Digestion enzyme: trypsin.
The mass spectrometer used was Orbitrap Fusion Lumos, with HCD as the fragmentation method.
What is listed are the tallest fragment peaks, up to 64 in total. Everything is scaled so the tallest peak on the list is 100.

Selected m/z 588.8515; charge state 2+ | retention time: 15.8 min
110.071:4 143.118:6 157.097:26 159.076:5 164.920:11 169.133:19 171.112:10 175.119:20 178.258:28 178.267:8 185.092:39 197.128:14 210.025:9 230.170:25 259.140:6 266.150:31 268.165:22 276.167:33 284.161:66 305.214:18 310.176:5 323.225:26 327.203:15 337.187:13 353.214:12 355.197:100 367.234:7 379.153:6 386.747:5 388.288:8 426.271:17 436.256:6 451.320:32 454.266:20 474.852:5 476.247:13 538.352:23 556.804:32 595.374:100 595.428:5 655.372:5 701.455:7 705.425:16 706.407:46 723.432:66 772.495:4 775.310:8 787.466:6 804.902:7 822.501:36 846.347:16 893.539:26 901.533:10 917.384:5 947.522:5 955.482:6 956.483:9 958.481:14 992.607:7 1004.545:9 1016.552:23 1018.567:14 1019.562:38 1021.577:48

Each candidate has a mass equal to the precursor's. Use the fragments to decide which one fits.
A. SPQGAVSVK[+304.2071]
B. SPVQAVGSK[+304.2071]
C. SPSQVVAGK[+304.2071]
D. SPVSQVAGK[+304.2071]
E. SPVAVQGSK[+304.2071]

E = SPVAVQGSK[+304.2071].

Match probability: 0.99
Peaks accounted for: 143.12 is internal-VA-CO | 157.10 is a2 | 169.13 is internal-PV-CO | 171.11 is internal-VA | 185.09 is b2 | 197.13 is internal-PV | 266.15 is b3-H2O | 268.17 is internal-PVA | 284.16 is b3 | 305.21 is whole tag | 327.20 is a4 | 337.19 is b4-H2O | 353.21 is y4-H2O^2+ | 355.20 is b4 | 367.23 is internal-PVAV | 426.27 is a5 | 436.26 is b5-H2O | 451.32 is y1 | 454.27 is b5 | 538.35 is y2 | 595.37 is y3 | 705.43 is y4-H2O | 706.41 is y4-NH3 | 723.43 is y4 | 822.50 is y5 | 893.54 is y6 | 992.61 is y7